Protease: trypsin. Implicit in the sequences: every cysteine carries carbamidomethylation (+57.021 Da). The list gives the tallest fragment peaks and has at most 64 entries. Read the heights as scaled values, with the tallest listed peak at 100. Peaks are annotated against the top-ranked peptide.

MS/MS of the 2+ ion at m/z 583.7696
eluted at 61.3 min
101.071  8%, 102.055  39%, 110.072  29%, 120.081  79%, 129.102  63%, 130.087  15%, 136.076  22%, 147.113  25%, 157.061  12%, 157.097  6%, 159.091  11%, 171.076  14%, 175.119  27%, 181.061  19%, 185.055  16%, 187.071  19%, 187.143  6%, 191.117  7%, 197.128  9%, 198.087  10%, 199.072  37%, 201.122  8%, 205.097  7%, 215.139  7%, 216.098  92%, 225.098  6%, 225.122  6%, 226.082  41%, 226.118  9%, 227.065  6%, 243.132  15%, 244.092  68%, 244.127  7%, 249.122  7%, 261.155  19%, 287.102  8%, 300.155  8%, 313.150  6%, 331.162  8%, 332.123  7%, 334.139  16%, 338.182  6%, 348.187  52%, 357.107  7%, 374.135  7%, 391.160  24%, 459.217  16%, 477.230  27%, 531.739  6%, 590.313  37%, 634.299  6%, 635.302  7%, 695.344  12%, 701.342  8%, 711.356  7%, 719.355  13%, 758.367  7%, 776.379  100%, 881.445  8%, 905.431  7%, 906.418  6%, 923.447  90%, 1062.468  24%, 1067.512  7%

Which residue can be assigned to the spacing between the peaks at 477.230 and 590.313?
The step is 113.083; leucine or isoleucine (L/I) has residue mass 113.084 and matches it.

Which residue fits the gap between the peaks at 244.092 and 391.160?
Observed difference: 147.068. Matching residue: phenylalanine (F). Residue mass: 147.068.

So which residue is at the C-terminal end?
Lysine, written K.

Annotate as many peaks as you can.
102.055 (imm E) | 120.081 (imm F) | 129.102 (y1-H2O) | 130.087 (y1-NH3) | 147.113 (y1) | 187.071 (GE internal) | 205.097 (FG internal) | 215.139 (EL-CO internal) | 216.098 (a2) | 225.122 (EL-H2O internal) | 226.082 (b2-H2O) | 227.065 (b2-NH3) | 243.132 (EL internal) | 244.092 (b2) | 244.127 (y2-NH3) | 261.155 (y2) | 300.155 (GEL internal) | 331.162 (y3-NH3) | 334.139 (EFG internal) | 348.187 (y3) | 374.135 (b3-NH3) | 391.160 (b3) | 459.217 (y4-H2O) | 477.230 (y4) | 590.313 (y5) | 701.342 (y6-H2O) | 719.355 (y6) | 758.367 (y7-H2O) | 776.379 (y7) | 905.431 (y8-H2O) | 906.418 (y8-NH3) | 923.447 (y8)

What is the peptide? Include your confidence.
NEFGELESNK, probability 99%